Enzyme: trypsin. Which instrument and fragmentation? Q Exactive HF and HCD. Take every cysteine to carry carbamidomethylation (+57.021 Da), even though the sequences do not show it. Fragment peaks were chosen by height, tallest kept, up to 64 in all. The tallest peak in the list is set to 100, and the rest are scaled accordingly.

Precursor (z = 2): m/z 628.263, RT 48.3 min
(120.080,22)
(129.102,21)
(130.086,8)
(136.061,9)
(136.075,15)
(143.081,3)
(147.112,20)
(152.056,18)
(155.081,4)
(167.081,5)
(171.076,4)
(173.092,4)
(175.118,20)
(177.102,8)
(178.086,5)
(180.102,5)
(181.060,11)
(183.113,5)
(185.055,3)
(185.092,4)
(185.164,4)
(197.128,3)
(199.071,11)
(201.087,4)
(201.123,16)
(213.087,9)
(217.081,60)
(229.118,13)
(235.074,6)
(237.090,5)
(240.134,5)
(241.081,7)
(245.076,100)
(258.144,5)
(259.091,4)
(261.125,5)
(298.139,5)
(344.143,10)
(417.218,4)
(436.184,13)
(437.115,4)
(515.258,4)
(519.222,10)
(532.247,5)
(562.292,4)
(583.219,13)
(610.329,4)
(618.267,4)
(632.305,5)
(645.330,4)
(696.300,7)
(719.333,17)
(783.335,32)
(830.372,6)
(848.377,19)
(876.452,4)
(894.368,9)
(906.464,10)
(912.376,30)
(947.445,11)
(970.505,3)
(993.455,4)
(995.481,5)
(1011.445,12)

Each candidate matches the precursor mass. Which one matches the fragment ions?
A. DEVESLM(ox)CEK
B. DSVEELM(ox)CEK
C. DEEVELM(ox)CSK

Best fit: A

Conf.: secure
Annotation:
129.102 → y1-H2O
130.086 → y1-NH3
147.112 → y1
183.113 → int. SL-H2O
201.123 → int. SL
217.081 → a2
229.118 → int. EV
245.076 → b2
258.144 → y2-H2O
261.125 → int. LM(ox)
344.143 → b3
436.184 → y3
437.115 → int. M(ox)CE
519.222 → y4-CH4SO
583.219 → y4
632.305 → y5-CH4SO
696.300 → y5
719.333 → y6-CH4SO
783.335 → y6
848.377 → y7-CH4SO
894.368 → y7-H2O
912.376 → y7
947.445 → y8-CH4SO
1011.445 → y8